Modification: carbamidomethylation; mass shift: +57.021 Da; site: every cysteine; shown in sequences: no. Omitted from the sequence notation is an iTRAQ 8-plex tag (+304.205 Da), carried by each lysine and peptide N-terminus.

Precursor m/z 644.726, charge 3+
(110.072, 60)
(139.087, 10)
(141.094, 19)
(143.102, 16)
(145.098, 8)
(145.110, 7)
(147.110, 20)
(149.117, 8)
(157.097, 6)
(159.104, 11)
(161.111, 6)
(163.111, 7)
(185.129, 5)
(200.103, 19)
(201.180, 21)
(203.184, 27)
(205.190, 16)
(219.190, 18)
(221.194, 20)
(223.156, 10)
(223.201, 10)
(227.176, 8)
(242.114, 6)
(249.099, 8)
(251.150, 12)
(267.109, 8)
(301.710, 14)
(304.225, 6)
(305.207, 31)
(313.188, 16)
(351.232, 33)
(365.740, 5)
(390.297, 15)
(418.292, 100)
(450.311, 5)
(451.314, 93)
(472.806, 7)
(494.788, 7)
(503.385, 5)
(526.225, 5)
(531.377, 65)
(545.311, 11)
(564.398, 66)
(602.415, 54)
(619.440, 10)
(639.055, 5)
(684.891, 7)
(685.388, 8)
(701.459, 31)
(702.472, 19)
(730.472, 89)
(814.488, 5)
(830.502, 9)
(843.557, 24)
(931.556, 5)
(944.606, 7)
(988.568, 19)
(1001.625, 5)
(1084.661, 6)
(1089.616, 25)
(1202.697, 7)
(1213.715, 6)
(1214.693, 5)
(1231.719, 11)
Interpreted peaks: 451.314 (y1+ +K), 564.398 (y2+ +L), 701.459 (y3+ +H), 351.232 (y3++), 830.502 (y4+ +E), 931.556 (y5+ +T), 988.568 (y6+ +G), 494.788 (y6++), 1089.616 (y7+ +T), 545.311 (y7++), 1202.697 (y8+ +I), 418.292 (b1+ +I), 531.377 (b2+ +L), 602.415 (b3+ +A), 730.472 (b4+ +Q), 843.557 (b5+ +I), 944.606 (b6+ +T), 1001.625 (b7+ +G), 1231.719 (b9+ +TE), 684.891 (b10++ +H), 1084.661 (b8-H2O+), 1213.715 (b9-H2O+), 1214.693 (b9-NH3+), 390.297 (a1+), 503.385 (a2+), 639.055 (precursor-NH3+++), 185.129 (LA internal), 200.103 (AQ internal), 223.156 (HL-CO internal), 249.099 (EH-H2O internal), 251.150 (HL internal), 267.109 (EH internal), 313.188 (LAQ internal), 110.072 (immonium H), 685.388 (b10++ iso1)
Best match: ILAQITGTEHLK
Est. probability: 99%
Other candidates: n/a
Molecular formula: C73[13C]14H150N22[15N]2O24
Calculated mass: 1931.1665 Da
Explained intensity: 71%
Bond coverage: 11 of 11
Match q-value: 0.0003
Taxon: Sus scrofa
Order not fixed by the main ion series: none

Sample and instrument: organism=Sus scrofa domesticus. Experimental condition: run type: fraction series; strain: Duroc x Landrace x Large White crossbred; material: longissimus dorsi skeletal muscle; multiplexed diets: control (1.31% lysine), lysine deficiency (0.83% lysine), lysine rescue, pooled reference; fraction: 8. Proteins were proteolysed with trypsin. The instrument was Orbitrap Fusion, and the fragmentation method was HCD.